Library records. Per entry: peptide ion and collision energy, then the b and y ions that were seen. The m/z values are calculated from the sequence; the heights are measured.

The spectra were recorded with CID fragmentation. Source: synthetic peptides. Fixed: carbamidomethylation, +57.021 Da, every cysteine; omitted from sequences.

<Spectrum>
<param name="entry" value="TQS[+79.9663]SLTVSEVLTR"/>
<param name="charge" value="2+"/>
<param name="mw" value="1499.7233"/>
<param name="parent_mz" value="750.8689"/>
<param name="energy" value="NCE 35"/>
<mass>230.114 276.167 352.701 389.251 397.112 402.235 452.759 484.144 488.319 509.301 597.228 617.362 636.316 698.276 700.345 704.394 797.344 803.462 884.376 904.510 1013.419 1017.594 1104.626 1112.487 1225.571 1271.624 1326.619</mass>
<y>50 70 30 170 30 30 30 30 160 50 50 210 80 120 270 999 40 230 20 440 40 110 90 40 40 140 40</y>
<assignment>"b_2" "y_2" "y_6++" "y_3" "b_3" "y_7++" "y_8++" "b_4" "y_4" "y_9++" "b_5" "y_5" "y_11++" "b_6" "y_12++" "y_6" "b_7" "y_7" "b_8" "y_8" "b_9" "y_9" "y_10" "b_10" "b_11" "y_11" "b_12"</assignment>
</Spectrum>

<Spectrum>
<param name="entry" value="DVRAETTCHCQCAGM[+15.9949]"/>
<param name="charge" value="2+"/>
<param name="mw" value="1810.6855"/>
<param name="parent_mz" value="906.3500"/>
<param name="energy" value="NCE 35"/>
<mass>371.204 442.241 454.142 520.164 571.283 582.201 615.753 672.331 679.782 742.232 759.798 773.379 795.316 799.302 823.827 848.837 879.291 933.409 1039.321 1070.468 1140.369 1230.499 1241.417 1358.558 1441.496</mass>
<y>30 15 45 30 121 45 30 61 182 121 348 121 515 91 560 999 166 166 106 363 91 136 91 136 30</y>
<assignment>"b_3" "b_4" "y_4" "y_8++" "b_5" "y_5" "b_10++" "b_6" "b_11++" "y_6" "b_12++" "b_7" "b_13++" "y_13++" "b_14++" "y_14++" "y_7" "b_8" "y_8" "b_9" "y_9" "b_10" "y_10" "b_11" "y_12"</assignment>
</Spectrum>

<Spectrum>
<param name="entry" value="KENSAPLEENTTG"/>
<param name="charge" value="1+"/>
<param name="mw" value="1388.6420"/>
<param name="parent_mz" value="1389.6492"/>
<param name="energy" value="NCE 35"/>
<mass>521.220 530.257 627.310 650.263 740.394 860.400 869.436 931.437 998.479 1018.469 1112.522 1132.512 1213.570 1261.554 1314.617</mass>
<y>20 60 20 30 120 999 300 140 340 30 260 60 240 80 350</y>
<assignment>"y_5" "b_5" "b_6" "y_6" "b_7" "y_8" "b_8" "y_9" "b_9" "y_10" "b_10" "y_11" "b_11" "y_12" "b_12"</assignment>
</Spectrum>

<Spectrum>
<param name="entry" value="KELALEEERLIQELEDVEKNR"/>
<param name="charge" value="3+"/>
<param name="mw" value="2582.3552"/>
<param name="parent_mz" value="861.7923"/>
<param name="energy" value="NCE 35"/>
<mass>258.145 289.162 323.188 371.229 380.701 417.257 442.266 445.222 471.743 501.764 546.299 549.793 555.350 566.286 606.335 630.315 645.368 662.877 684.393 686.857 726.906 743.399 760.395 791.428 813.435 821.450 847.970 885.971 889.437 912.491 942.478 950.492 970.005 1002.521 1015.013 1019.539 1071.556 1084.060 1098.579 1107.074 1131.564 1148.108 1163.616 1205.129 1211.663 1228.137 1259.623 1324.747 1372.707 1452.806 1485.791 1581.848 1823.975</mass>
<y>20 30 30 70 20 140 70 10 20 60 110 70 80 20 90 50 430 120 60 60 150 90 300 320 280 250 200 300 300 110 60 330 280 180 340 90 689 180 110 689 130 80 999 50 40 749 130 110 40 30 20 20 10</y>
<assignment>"b_2" "y_2" "y_5++" "b_3" "y_6++" "y_3" "b_4" "y_7++" "b_8++" "y_8++" "y_4" "b_9++" "b_5" "y_9++" "b_10++" "y_10++" "y_5" "b_11++" "b_6" "y_11++" "b_12++" "y_12++" "y_6" "b_13++" "b_7" "y_13++" "b_14++" "y_14++" "y_7" "b_15++" "b_8" "y_15++" "b_16++" "y_8" "y_16++" "b_17++" "y_17++" "b_18++" "b_9" "y_18++" "y_9" "b_19++" "y_19++" "b_20++" "b_10" "y_20++" "y_10" "b_11" "y_11" "b_12" "y_12" "b_13" "b_15"</assignment>
</Spectrum>

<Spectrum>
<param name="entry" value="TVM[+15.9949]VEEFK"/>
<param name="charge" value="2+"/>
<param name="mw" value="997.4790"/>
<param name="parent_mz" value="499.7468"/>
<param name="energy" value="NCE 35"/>
<mass>201.123 294.181 348.159 399.689 423.224 447.227 449.223 552.266 576.270 651.335 705.312 798.370 852.381</mass>
<y>190 90 50 150 30 30 40 70 20 160 50 999 20</y>
<assignment>"b_2" "y_2" "b_3" "y_6++" "y_3" "b_4" "y_7++" "y_4" "b_5" "y_5" "b_6" "y_6" "b_7"</assignment>
</Spectrum>

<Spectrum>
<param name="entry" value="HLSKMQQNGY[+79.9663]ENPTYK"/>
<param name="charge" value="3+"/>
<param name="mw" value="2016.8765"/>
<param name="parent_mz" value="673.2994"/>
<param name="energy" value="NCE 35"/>
<mass>206.116 233.642 251.150 310.176 311.663 338.182 363.192 411.224 427.221 466.277 484.243 508.277 512.753 526.210 583.232 597.318 622.320 634.268 647.261 698.789 711.290 725.376 751.362 755.811 776.811 804.337 840.858 853.435 854.861 884.374 936.393 940.916 967.478 994.392 1051.413 1165.456 1396.572 1552.614</mass>
<y>10 20 589 200 40 60 30 70 100 30 130 549 20 70 40 40 220 290 280 110 20 130 180 320 50 50 70 100 110 999 150 919 30 110 350 150 10 10</y>
<assignment>"y_3++" "b_4++" "b_2" "y_2" "y_5++" "b_3" "b_6++" "y_3" "b_7++" "b_4" "b_8++" "y_4" "b_9++" "y_8++" "y_9++" "b_5" "y_5" "b_10++" "y_10++" "b_11++" "y_11++" "b_6" "y_6" "b_12++" "y_12++" "b_13++" "y_13++" "b_7" "b_14++" "y_14++" "b_15++" "y_15++" "b_8" "y_7" "y_8" "y_9" "b_11" "y_12"</assignment>
</Spectrum>

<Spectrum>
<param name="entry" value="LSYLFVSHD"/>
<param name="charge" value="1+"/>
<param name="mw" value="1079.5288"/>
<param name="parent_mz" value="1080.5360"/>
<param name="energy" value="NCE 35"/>
<mass>358.136 364.187 457.204 604.273 624.339 717.357 723.408 810.440 880.420 947.499 967.452</mass>
<y>320 50 290 340 130 330 140 170 250 999 50</y>
<assignment>"y_3" "b_3" "y_4" "y_5" "b_5" "y_6" "b_6" "b_7" "y_7" "b_8" "y_8"</assignment>
</Spectrum>

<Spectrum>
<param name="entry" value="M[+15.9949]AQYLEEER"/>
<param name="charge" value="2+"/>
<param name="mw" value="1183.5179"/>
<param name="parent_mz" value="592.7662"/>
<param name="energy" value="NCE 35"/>
<mass>175.119 219.080 304.162 347.138 433.204 483.730 510.202 562.247 623.286 675.331 752.328 838.394 881.371 966.453 1010.414 1037.490</mass>
<y>20 160 190 370 310 80 240 629 210 619 130 999 80 519 50 60</y>
<assignment>"y_1" "b_2" "y_2" "b_3" "y_3" "y_7++" "b_4" "y_4" "b_5" "y_5" "b_6" "y_6" "b_7" "y_7" "b_8" "y_8"</assignment>
</Spectrum>

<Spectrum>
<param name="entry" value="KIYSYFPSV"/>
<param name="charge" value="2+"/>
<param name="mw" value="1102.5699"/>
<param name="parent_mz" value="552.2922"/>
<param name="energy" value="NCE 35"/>
<mass>205.118 242.186 302.171 401.710 405.250 449.239 450.237 492.282 493.753 612.303 655.345 699.335 802.413 862.398 899.466 986.498</mass>
<y>30 30 669 20 100 460 130 50 80 30 460 70 999 50 20 100</y>
<assignment>"y_2" "b_2" "y_3" "b_6++" "b_3" "y_4" "b_7++" "b_4" "b_8++" "y_5" "b_5" "y_6" "b_6" "y_7" "b_7" "b_8"</assignment>
</Spectrum>

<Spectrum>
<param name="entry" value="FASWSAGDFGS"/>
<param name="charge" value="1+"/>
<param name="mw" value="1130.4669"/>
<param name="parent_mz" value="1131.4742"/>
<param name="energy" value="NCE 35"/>
<mass>425.167 482.188 492.224 553.225 579.256 640.257 650.293 707.315 822.342 826.337 913.369 969.410 984.406 1026.432</mass>
<y>10 20 30 140 40 330 100 30 519 220 440 759 30 999</y>
<assignment>"y_4" "y_5" "b_4" "y_6" "b_5" "y_7" "b_6" "b_7" "b_8" "y_8" "y_9" "b_9" "y_10" "b_10"</assignment>
</Spectrum>

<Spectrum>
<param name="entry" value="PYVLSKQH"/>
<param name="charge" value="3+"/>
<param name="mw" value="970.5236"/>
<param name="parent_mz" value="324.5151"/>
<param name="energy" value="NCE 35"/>
<mass>156.077 206.619 250.135 261.123 284.135 306.677 344.705 356.211 360.192 408.734 412.230 437.743 473.276 499.262 560.308 612.346 688.403</mass>
<y>350 30 110 230 80 250 30 470 370 80 140 999 130 340 40 310 20</y>
<assignment>"y_1" "y_3++" "y_4++" "b_2" "y_2" "y_5++" "b_6++" "y_6++" "b_3" "b_7++" "y_3" "y_7++" "b_4" "y_4" "b_5" "y_5" "b_6"</assignment>
</Spectrum>

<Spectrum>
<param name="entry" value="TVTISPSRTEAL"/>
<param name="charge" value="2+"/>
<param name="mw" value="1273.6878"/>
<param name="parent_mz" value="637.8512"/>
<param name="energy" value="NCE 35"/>
<mass>201.123 203.139 302.171 332.182 387.211 415.255 421.740 430.727 433.229 472.264 487.269 502.287 536.785 537.793 572.304 587.327 589.330 599.340 676.362 686.372 773.415 842.473 860.447 943.521 973.531 1072.563 1074.579 1143.600</mass>
<y>70 40 150 20 40 100 40 50 40 70 30 230 140 579 729 50 60 40 30 10 999 100 989 110 190 210 480 40</y>
<assignment>"b_2" "y_2" "b_3" "y_3" "y_7++" "b_4" "b_8++" "y_8++" "y_4" "b_9++" "y_9++" "b_5" "b_10++" "y_10++" "b_11++" "y_11++" "y_5" "b_6" "y_6" "b_7" "y_7" "b_8" "y_8" "b_9" "y_9" "b_10" "y_10" "b_11"</assignment>
</Spectrum>

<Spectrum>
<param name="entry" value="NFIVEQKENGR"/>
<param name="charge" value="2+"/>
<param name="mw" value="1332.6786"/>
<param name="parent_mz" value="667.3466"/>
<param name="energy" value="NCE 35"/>
<mass>232.140 262.119 346.183 375.203 430.715 474.271 475.226 480.249 536.791 603.321 610.325 731.379 859.467 860.422 959.490 988.510 1072.575 1102.553 1159.574</mass>
<y>40 240 170 749 20 80 380 90 539 340 180 450 30 789 999 120 270 30 20</y>
<assignment>"y_2" "b_2" "y_3" "b_3" "y_7++" "b_4" "y_4" "y_8++" "y_9++" "y_5" "y_10++" "y_6" "b_7" "y_7" "y_8" "b_8" "y_9" "b_9" "b_10"</assignment>
</Spectrum>